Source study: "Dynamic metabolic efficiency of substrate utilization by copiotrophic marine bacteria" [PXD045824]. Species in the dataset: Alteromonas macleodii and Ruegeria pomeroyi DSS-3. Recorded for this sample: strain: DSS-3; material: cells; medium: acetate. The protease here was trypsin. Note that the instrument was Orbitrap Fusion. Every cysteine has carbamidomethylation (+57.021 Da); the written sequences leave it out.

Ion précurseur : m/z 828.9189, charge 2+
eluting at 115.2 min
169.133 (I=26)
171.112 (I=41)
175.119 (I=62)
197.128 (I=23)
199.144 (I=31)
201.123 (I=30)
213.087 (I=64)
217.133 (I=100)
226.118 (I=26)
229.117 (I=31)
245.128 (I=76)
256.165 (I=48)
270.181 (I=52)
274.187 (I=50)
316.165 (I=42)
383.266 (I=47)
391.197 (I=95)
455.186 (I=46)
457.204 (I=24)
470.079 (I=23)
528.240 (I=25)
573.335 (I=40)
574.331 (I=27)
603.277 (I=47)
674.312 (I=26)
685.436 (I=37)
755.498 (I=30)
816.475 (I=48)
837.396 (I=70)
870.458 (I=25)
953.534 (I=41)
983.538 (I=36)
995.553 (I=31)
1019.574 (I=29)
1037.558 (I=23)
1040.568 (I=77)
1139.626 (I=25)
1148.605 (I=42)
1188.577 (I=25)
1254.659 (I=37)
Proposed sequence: VAVLVCGGNIAPDPFAG, probability 90%
Chemical formula: C74H117N19O22S; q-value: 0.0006; From protein: Pyridoxal-phosphate dependent enzyme family protein (SPO3341, Q5LN71); Precursor neutral mass: 1655.823 Da
Fragment assignments:
169.133 (I=26) <n/a>
171.112 (I=41) <b2>
175.119 (I=62) <n/a>
197.128 (I=23) <n/a>
199.144 (I=31) <n/a>
201.123 (I=30) <n/a>
213.087 (I=64) <n/a>
217.133 (I=100) <n/a>
226.118 (I=26) <n/a>
229.117 (I=31) <n/a>
245.128 (I=76) <n/a>
256.165 (I=48) <n/a>
270.181 (I=52) <b3>
274.187 (I=50) <n/a>
316.165 (I=42) <internal PFA>
383.266 (I=47) <b4>
391.197 (I=95) <y4>
455.186 (I=46) <n/a>
457.204 (I=24) <internal PDPF>
470.079 (I=23) <n/a>
528.240 (I=25) <n/a>
573.335 (I=40) <n/a>
574.331 (I=27) <n/a>
603.277 (I=47) <y6>
674.312 (I=26) <y7>
685.436 (I=37) <n/a>
755.498 (I=30) <n/a>
816.475 (I=48) <n/a>
837.396 (I=70) <n/a>
870.458 (I=25) <b9>
953.534 (I=41) <n/a>
983.538 (I=36) <b10>
995.553 (I=31) <n/a>
1019.574 (I=29) <n/a>
1037.558 (I=23) <n/a>
1040.568 (I=77) <n/a>
1139.626 (I=25) <n/a>
1148.605 (I=42) <n/a>
1188.577 (I=25) <n/a>
1254.659 (I=37) <n/a>
Another precursor seems to contribute: AALFDVSHMGQVILR, charge 2, m/z 828.95; its peaks: 175.119 [y1] | 256.165 [b3] | 685.436 [y6] | 816.475 [y7] | 953.534 [y8] | 1040.568 [y9] | 1254.659 [y11]